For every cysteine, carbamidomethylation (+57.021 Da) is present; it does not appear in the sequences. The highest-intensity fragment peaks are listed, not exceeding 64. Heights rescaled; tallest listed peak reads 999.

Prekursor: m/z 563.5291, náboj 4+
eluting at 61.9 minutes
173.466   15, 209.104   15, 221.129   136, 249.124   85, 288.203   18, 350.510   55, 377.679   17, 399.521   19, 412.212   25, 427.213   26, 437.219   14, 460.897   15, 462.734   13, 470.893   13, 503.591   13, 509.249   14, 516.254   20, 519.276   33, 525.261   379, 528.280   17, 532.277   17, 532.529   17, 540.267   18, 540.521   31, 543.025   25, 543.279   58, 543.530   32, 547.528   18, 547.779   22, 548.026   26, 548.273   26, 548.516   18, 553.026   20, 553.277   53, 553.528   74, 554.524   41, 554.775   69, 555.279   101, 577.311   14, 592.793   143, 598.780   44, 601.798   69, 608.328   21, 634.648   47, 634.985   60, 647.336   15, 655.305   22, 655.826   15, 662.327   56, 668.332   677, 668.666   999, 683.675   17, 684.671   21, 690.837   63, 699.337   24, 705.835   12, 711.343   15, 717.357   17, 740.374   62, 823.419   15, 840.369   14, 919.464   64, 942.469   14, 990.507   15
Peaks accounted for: y19^3+i at 668.666 | y19^3 at 668.332 | y10^2 at 525.261 | b11-H2O^2 at 592.793 | a2 at 221.129 | b2 at 249.124 | b11^2 at 601.798 | y13^2 at 690.837 | y14^2 at 740.374 | y18^3+i at 634.985 | y10^3 at 350.510 | y18^3 at 634.648 | y11^2 at 598.780 | b10-H2O^2 at 519.276 | b8-H2O^2 at 427.213 | precursor-CH4SO^4+3i at 548.273 | precursor-CH4SO^4+2i at 548.026 | y8^2 at 412.212 | precursor-CH4SO^4+i at 547.779 | y5 at 608.328 | y10-H2O^2 at 516.254 | y11^3 at 399.521 | precursor-CH4SO^4 at 547.528 | b10^2 at 528.280 | y20^3 at 717.357 | b7-H2O^2 at 377.679 | y8 at 823.419 | HA internal at 209.104 | y13^3 at 460.897 | y12^3 at 437.219 | b9 at 942.469 | b9-H2O^2 at 462.734 | b13-H2O^2 at 705.835
Putative peptide: TFTGEHVVALM(ox)PEAGSPQHAR
Certainty: 0.99
Close rivals: none
Modifications: oxidation on M11; Chemical formula: C97H151N29O31S; Cleavages seen: 10 of 20; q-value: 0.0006; Species: Mus musculus; Stretches of unproven order: G4-V7, P12-E13, A14-S16, P17-R21

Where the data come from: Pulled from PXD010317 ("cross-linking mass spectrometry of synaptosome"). organism=Mus musculus. Cross-linking mass spectrometry with the MS-cleavable cross-linker DSSO was used to map protein-protein interactions and complex architecture in synaptosome and microsome fractions from mouse hippocampus and cerebellum. Each preparation was fractionated by strong cation exchange and the later, higher-charged fractions were analysed by LC-MS. Experimental condition: run type: fraction series; strain: C57BL/6; material: cerebellum; extract: synaptosome fraction; treatment: DSSO cross-linking; fraction: SCX fraction 17. Digestion protease: trypsin. Spectra were acquired by CID fragmentation; the instrument was LTQ Orbitrap Elite.